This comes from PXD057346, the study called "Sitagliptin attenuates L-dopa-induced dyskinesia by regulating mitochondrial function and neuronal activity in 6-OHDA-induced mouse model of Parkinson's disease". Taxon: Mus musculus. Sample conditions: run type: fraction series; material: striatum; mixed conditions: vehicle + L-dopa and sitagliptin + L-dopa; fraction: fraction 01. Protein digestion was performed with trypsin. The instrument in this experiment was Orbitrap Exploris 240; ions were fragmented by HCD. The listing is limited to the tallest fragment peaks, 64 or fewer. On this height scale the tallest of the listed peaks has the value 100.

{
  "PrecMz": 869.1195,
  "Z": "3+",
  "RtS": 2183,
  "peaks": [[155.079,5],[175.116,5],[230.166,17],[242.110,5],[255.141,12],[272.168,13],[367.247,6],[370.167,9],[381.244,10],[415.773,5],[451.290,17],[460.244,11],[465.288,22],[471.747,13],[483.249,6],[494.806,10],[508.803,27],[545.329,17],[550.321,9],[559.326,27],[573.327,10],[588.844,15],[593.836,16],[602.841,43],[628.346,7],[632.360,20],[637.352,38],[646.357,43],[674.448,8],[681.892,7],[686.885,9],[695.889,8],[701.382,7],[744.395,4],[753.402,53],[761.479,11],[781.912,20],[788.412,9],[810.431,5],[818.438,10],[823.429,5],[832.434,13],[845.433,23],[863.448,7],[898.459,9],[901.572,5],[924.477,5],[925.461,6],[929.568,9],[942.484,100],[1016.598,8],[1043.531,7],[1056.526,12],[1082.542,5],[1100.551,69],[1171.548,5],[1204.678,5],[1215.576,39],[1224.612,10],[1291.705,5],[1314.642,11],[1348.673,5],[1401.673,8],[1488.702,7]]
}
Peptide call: (tmt)-SK(tmt)SPASTSSVN(deam)GTPGSQLSTPR
Match probability: 0.99
Other possibilities: none in contention
Mods: a TMT 6/10/11-plex tag on the N-terminus, a TMT 6/10/11-plex tag on K2 and deamidation on N11 | Error: -15.1 ppm | Intensity explained: 83% | Bonds covered: 18 of 21 | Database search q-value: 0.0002 | Protein match: Serine/threonine-protein kinase DCLK1 (Dclk1, Q9JLM8) | Residues: 305-326 | Taxon: Mus musculus | Stretches of unproven order: S1-K2, P4-A5, S19-T20
Peak annotations: {"y1": 175.116, "y2": 272.168, "y4": 460.244, "y5": 573.327, "y6": 701.382, "y7": 788.412, "y8": 845.433, "y9": 942.484, "y9++": 471.747, "y10": 1043.531, "y11": 1100.551, "y12": 1215.576, "y13": 1314.642, "y14": 1401.673, "y15": 1488.702, "b2": 674.448, "b3": 761.479, "b3++": 381.244, "b5": 929.568, "b5++": 465.288, "b6": 1016.598, "b6++": 508.803, "b7++": 559.326, "b8": 1204.678, "b8++": 602.841, "b9": 1291.705, "b9++": 646.357, "b10++": 695.889, "b11++": 753.402, "b12++": 781.912, "b13++": 832.434, "y2-NH3": 255.141, "y9-H2O": 924.477, "y9-NH3": 925.461, "y11-H2O": 1082.542, "b7-H2O++": 550.321, "b8-H2O++": 593.836, "b9-H2O++": 637.352, "b10-H2O++": 686.885, "b11-H2O++": 744.395, "b13-H2O++": 823.429, "a5": 901.572, "parent-NH3+++": 863.448, "internal-PG": 155.079, "internal-PGS": 242.110, "internal-PGSQ": 370.167, "internal-PGSQL": 483.249, "intact tag": 230.166}